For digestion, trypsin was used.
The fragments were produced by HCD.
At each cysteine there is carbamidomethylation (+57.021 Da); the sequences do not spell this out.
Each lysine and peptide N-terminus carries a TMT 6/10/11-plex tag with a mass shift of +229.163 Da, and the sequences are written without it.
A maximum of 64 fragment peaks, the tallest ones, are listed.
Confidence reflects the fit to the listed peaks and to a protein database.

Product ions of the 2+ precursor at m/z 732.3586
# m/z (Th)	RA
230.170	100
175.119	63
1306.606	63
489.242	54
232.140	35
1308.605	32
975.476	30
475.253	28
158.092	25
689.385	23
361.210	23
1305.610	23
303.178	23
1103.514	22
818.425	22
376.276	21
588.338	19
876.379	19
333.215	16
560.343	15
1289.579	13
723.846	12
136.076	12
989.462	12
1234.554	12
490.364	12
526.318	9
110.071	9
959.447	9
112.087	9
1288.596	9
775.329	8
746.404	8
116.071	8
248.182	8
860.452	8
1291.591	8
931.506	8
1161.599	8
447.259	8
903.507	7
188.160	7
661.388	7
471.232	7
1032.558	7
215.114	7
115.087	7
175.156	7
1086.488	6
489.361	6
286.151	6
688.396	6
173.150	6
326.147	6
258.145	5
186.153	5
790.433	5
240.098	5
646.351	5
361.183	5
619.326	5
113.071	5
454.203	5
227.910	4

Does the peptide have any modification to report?
No, none.

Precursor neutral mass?
It is 1462.703 Da, since (m/z − 1.00728) × 2 gives that value.

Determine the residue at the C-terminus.
It is arginine (R).

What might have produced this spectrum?
MNLTGNDQEGR [secure]

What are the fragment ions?
imm R-NH3 (112.087), y1-NH3 (158.092), y1 (175.119), y2-NH3 (215.114), intact tag (230.170), y2 (232.140), a1 (333.215), y3 (361.183), b1 (361.210), a2 (447.259), y4-H2O (471.232), b2 (475.253), y4 (489.242), a3 (560.343), b3 (588.338), a4 (661.388), b4 (689.385), parent-NH3 2+ (723.846), b5 (746.404), y7 (775.329), b6 (860.452), y8 (876.379), b7 (975.476), y9 (989.462)

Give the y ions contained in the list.
y1, y2, y3, y4, y7, y8 and y9.

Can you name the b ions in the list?
b1, b2, b3, b4, b5, b6 and b7.

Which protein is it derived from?
MAX gene-associated protein (MGA, Q8IWI9), residues 3028 to 3038.